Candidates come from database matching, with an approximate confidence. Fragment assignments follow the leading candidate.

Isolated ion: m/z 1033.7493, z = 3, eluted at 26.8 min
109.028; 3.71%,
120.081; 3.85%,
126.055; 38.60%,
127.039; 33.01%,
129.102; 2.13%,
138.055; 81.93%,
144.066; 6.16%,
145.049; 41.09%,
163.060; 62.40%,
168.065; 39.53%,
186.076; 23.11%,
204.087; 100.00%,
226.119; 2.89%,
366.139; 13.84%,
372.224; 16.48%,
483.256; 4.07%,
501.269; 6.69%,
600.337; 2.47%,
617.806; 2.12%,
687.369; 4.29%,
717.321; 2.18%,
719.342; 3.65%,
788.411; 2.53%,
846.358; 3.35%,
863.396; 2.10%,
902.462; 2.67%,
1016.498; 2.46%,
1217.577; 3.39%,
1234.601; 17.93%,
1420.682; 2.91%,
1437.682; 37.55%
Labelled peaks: 372.224 = y3 +PQK; 501.269 = y4 +E; 600.337 = y5 +V; 687.369 = y6 +S; 788.411 = y7 +T; 902.462 = y8 +N; 1016.498 = y9 +N; 863.396 = b8; 129.102 = y1-18; 483.256 = y4-18; 717.321 = b7-17; 846.358 = b8-17; 138.055 = ox HexNAc fragment; 144.066 = ox HexNAc fragment; 168.065 = ox HexNAc-2H2O; 186.076 = ox HexNAc-H2O; 204.087 = ox HexNAc; 366.139 = ox HexHexNAc; 617.806 = Y0^2; 719.342 = Y1^2; 1234.601 = Y0; 1437.682 = Y1; 226.119 = int PQ; 120.081 = imm F
Assignment: FANNTSVEPQK with an N-glycan of composition HexNAc2Hex9 (+1864.634 Da) (unlocalised) - fairly high
Measured neutral mass: 3098.226 Da

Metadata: Biological source: Mus musculus. Sample details: material: pancreas. The digestion used trypsin. Instrument of acquisition: LTQ Orbitrap Velos.